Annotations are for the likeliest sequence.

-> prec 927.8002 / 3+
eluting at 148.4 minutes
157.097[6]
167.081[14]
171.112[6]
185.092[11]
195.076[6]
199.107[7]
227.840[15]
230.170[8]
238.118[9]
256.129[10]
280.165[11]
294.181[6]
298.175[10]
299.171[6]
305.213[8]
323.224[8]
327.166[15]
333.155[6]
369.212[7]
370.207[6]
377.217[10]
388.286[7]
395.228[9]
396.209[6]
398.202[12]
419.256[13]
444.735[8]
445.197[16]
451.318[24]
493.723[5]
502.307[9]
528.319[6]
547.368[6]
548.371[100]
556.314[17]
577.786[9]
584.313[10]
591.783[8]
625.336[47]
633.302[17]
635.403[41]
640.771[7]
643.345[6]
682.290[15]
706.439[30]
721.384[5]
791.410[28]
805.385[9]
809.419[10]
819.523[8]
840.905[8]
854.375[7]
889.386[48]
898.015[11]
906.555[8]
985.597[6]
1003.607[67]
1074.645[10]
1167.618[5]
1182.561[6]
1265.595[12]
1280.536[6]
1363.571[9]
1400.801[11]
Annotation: y1 (451.318) | y2 (548.371) | y3 (635.403) | y4 (706.439) | y5 (819.523) | y6 (906.555) | y7 (1003.607) | y7++ (502.307) | y8 (1074.645) | y12 (1400.801) | y16++ (898.015) | b1 (419.256) | b2 (556.314) | b8 (1280.536) | b8++ (640.771) | b13++ (854.375) | y7-H2O (985.597) | b3-H3PO4 (625.336) | b5-H3PO4 (889.386) | b5-H3PO4++ (445.197) | b6-H3PO4++ (493.723) | b8-H3PO4 (1182.561) | b8-H3PO4++ (591.783) | b9-H2O (1363.571) | b9-H2O++ (682.290) | b13-H3PO4++ (805.385) | b14-H3PO4++ (840.905) | a2 (528.319) | PS-CO internal (157.097) | PS-H2O internal (167.081) | TP-CO internal (171.112) | PS internal (185.092) | TP internal (199.107) | PTG-H2O internal (238.118) | PTG internal (256.129) | PVT-H2O internal (280.165) | PPV internal (294.181) | PVT internal (298.175) | PTGA internal (327.166) | APSL internal (369.212) | PPVT internal (395.228) | PTGAA internal (398.202) | cleaved tag (305.213)
Candidate peptides:
1. [TMTpro]-NHS[Phospho]PS[Phospho]PPVTPTGAAPSLASPK[TMTpro], probability 99%
PTMs: a TMTpro tag on the N-terminus, phosphorylation on S3, phosphorylation on S5 and a TMTpro tag on K21
Formula: C104[13C]14H193N27[15N]4O41P2
Calculated mass: 2780.3797 Da
Precursor error: -0.3 ppm
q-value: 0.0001
Protein match: NHS-like protein 1 (NHSL1, Q5SYE7)
Organism: Homo sapiens
Observed mass: 2780.379 Da
Residues the ladder does not order: S3-S5, P6-V8, P10-A13

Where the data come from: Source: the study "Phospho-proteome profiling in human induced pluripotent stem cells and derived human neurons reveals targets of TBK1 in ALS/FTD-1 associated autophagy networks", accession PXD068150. The specimen is from Homo sapiens. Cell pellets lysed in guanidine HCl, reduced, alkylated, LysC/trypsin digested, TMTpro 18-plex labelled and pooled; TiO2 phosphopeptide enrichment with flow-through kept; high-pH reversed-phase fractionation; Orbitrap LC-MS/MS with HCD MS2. Experimental condition: method: TMTpro 18-plex, Orbitrap HCD MS2. Digestion of the proteins employed trypsin. Fragmentation method: HCD.